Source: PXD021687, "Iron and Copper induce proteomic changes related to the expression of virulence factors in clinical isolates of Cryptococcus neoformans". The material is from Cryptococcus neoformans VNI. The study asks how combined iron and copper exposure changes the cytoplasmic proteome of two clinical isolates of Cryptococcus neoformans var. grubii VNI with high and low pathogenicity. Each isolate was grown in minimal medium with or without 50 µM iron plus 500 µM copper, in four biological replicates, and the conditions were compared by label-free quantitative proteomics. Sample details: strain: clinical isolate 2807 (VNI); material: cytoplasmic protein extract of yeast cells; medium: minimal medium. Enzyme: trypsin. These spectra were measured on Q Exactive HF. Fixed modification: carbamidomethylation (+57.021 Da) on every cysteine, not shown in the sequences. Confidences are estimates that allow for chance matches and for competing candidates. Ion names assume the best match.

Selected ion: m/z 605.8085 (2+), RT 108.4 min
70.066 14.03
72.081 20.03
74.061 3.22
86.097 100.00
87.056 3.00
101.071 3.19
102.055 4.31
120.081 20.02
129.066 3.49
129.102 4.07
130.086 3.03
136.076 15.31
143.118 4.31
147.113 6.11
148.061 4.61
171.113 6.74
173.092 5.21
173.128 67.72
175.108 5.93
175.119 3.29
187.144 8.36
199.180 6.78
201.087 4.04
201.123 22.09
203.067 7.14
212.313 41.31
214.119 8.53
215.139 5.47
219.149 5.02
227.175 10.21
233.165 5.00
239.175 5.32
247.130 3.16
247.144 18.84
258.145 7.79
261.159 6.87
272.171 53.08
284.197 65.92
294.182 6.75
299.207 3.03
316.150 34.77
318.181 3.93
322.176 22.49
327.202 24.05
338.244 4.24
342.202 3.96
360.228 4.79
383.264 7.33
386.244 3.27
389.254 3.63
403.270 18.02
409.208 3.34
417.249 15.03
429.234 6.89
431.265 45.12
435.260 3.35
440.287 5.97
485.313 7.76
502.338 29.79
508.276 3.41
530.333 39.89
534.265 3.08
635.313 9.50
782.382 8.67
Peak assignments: 70.066: Imm-P; 74.061: Imm-T; 86.097: Imm-L/I; 120.081: Imm-F; 175.119: y1; 203.067: b2; 272.171: y2; 316.150: b3; 342.202: internal DLL; 429.234: b4; 534.265: y4; 635.313: y5; 782.382: y6
Candidate sequences: {"SDLLFTFDPR": 0.99}
PTMs: none
Elemental formula: C56H83N13O17
Error: -0.4 ppm
Intensity explained: 30%
Protein match: Elongator complex protein 2 (CNAG_03940, J9VP43)
Protein's organism: Cryptococcus neoformans
Observed mass: 1209.602 Da
Order taken from the database: S1-D2, F7-D8